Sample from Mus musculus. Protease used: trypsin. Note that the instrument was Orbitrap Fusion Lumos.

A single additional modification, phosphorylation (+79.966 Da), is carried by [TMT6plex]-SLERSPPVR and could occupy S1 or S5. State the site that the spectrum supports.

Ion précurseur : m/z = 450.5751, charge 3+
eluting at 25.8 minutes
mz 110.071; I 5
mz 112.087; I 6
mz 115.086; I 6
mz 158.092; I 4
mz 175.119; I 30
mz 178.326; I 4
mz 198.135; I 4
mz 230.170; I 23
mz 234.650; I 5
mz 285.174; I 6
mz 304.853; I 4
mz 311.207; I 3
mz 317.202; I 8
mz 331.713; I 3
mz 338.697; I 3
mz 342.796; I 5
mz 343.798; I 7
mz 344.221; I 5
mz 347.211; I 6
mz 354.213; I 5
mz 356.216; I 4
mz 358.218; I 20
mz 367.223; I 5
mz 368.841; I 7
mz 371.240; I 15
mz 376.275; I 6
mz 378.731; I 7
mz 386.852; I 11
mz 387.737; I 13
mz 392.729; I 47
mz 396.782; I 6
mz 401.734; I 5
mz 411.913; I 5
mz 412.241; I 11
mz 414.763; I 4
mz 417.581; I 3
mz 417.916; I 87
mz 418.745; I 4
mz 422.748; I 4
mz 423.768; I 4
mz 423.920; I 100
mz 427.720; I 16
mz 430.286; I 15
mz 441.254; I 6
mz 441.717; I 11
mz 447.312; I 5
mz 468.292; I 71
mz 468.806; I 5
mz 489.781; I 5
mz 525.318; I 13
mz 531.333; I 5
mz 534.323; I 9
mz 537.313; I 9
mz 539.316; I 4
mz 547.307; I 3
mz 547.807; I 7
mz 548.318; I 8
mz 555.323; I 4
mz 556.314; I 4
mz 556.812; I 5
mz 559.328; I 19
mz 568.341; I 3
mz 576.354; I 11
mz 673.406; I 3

Evidence: b4 2+ at 358.218, b2 at 430.286 and b3 at 559.328. Fits S5. Does not fit S1. The peptide is [TMT6plex]-SLERS[Phospho]PPVR; the site is S5.

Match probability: 99%
Ion assignments: immonium R-NH3 112.09; y1-NH3 158.09; y1 175.12; whole tag 230.17; y4 2+ 234.65; b1 317.20; y6-H3PO4 2+ 347.21; y3-NH3 354.21; b4 2+ 358.22; y3 371.24; b5-H3PO4 2+ 392.73; prec-H3PO4 3+ 417.92; b2 430.29; b6-H3PO4 2+ 441.25; b5 2+ 441.72; y4 468.29; b7-H3PO4 2+ 489.78; a3 531.33; y5-H3PO4 537.31; b8-H3PO4 2+ 539.32; b3 559.33